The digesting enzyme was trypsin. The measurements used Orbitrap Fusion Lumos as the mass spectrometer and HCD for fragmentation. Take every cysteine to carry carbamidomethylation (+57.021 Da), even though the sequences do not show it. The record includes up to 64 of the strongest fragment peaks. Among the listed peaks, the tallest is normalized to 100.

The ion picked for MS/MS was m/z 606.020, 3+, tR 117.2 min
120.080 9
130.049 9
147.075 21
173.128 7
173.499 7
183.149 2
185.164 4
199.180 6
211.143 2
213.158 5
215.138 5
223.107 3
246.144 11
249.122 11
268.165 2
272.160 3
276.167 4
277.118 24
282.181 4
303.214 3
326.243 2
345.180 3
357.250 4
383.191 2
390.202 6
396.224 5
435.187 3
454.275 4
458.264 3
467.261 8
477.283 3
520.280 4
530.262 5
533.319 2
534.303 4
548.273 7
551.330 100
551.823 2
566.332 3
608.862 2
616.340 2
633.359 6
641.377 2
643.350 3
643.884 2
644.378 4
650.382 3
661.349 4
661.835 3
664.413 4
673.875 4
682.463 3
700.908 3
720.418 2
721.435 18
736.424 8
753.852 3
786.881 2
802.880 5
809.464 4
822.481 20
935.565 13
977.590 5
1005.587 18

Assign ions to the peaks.
147.075 (y1), 246.144 (y2), 822.481 (y16++), 641.377 (b6), 809.464 (b8), 1005.587 (b10), 551.823 (b11++), 643.884 (b13++), 700.908 (b14++), 736.424 (b15++), 130.049 (y1-NH3), 268.165 (b3-H2O), 467.261 (b5-H2O), 720.418 (b7-H2O), 396.224 (b8-H2O++), 977.590 (a10), 282.181 (PLA internal), 566.332 (PLANAV internal)

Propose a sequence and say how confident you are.
ATLAQRPAPVPLANAVVQ
Confidence: very strong